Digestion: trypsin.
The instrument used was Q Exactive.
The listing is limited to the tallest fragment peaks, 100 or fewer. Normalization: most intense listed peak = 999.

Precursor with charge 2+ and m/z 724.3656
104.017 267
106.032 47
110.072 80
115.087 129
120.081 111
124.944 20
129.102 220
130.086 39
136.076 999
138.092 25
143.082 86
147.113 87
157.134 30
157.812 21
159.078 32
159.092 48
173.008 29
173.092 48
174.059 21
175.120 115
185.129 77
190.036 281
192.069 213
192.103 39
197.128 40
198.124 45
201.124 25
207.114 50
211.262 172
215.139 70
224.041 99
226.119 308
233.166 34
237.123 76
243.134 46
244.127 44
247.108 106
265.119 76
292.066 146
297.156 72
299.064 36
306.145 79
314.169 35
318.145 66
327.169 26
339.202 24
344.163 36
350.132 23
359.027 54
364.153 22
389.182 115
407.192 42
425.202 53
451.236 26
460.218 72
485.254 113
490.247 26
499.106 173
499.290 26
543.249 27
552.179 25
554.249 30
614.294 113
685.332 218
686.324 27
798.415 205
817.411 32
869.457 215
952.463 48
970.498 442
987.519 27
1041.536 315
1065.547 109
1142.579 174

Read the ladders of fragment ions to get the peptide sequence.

The 2+ precursor ion, m/z 724.3656, has neutral mass 1446.717 Da.

The y ladder begins at 19.018 (water plus a proton) and is read from the C-terminus:
y1 175.120: +156.102 = R
y3 485.254: +310.134 = a gap consistent with F + Y
y4 614.294: +129.040 = E
y5 685.332: +71.038 = A
y6 798.415: +113.083 = L/I
y7 869.457: +71.042 = A
y8 970.498: +101.041 = T
y9 1041.536: +71.038 = A
y10 1142.579: +101.043 = T
Difference between MH+ and the last y ion: 305.14 = an unassigned stretch

b ladder, starting at 1.007 for a proton, read from the N-terminus:
b2 143.082: +142.075 = a mass that would fit A + A
b3 306.145: +163.063 = Y
b4 407.192: +101.047 = T

From these steps alone: <142.075>YTATALAE<310.134>R. L is written for L/I.

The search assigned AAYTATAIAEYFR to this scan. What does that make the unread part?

142.075: AA, 142.074 by calculation
310.134: YF, 310.132 by calculation
The whole peptide comes to 1446.714 Da, against 1446.717 measured.

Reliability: 0.99
Annotated peaks:
y(1) 175.120
y(3) 485.254
y(4) 614.294
y(5) 685.332
y(6) 798.415
y(7) 869.457
y(8) 970.498
y(9) 1041.536
y(10) 1142.579
b(2) 143.082
b(3) 306.145
b(4) 407.192
b(4)-H2O 389.182
b(5)-H2O 460.218
a(2) 115.087
int AI-CO 157.134
int TA 173.092
int AI 185.129
int ATA-H2O 226.119
int YT-CO 237.123
int ATA 244.127
int YT-H2O 247.108
int YT 265.119
int IAE 314.169
int AEY 364.153
imm(F) 120.081
imm(Y) 136.076